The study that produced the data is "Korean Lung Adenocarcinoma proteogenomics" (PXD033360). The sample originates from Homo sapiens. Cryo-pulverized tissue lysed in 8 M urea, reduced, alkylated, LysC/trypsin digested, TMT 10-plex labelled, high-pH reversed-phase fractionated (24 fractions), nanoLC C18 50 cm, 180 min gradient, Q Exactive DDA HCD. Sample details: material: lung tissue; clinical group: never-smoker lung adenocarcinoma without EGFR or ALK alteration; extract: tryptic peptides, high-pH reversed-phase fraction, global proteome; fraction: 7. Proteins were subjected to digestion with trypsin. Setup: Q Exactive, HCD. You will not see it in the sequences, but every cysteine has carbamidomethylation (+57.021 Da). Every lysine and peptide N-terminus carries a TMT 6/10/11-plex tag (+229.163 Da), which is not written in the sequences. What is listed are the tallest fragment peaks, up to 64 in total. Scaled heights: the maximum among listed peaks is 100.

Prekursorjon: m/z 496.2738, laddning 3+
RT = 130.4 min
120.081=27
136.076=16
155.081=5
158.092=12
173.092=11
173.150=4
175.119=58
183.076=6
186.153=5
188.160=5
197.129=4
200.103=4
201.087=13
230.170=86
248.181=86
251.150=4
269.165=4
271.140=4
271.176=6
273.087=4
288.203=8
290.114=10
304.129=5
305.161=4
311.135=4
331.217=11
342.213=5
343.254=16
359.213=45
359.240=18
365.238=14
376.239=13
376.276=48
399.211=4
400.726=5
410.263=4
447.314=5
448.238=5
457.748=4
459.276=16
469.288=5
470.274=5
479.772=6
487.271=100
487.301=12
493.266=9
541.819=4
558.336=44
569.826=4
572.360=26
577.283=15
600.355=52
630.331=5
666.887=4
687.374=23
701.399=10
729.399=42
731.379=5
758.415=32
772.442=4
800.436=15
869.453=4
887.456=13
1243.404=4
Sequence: EQLEAEAQALR (prob. 0.99)
Modifications: only the fixed ones
Calculated monoisotopic mass: 1485.7990 Da
Mass error: +0.4 ppm
Intensity explained: 66%
Bonds covered: 10 of 10
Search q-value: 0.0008
From protein: Pre-B-cell leukemia transcription factor-interacting protein 1 (PBXIP1, Q96AQ6)
Residues: 385-395
Residues the ladder does not order: none
Ions assigned: [(175.119, "y1"), (288.203, "y2"), (359.240, "y3"), (487.301, "y4"), (558.336, "y5"), (687.374, "y6"), (758.415, "y7"), (887.456, "y8"), (359.213, "b1"), (487.271, "b2"), (600.355, "b3"), (729.399, "b4"), (800.436, "b5"), (158.092, "y1-NH3"), (271.176, "y2-NH3"), (342.213, "y3-NH3"), (469.288, "y4-H2O"), (470.274, "y4-NH3"), (869.453, "y8-H2O"), (331.217, "a1"), (459.276, "a2"), (572.360, "a3"), (701.399, "a4"), (772.442, "a5"), (173.092, "internal-EA-CO"), (183.076, "internal-EA-H2O"), (200.103, "internal-AQ"), (201.087, "internal-EA"), (271.140, "internal-AQA"), (230.170, "cleaved tag")]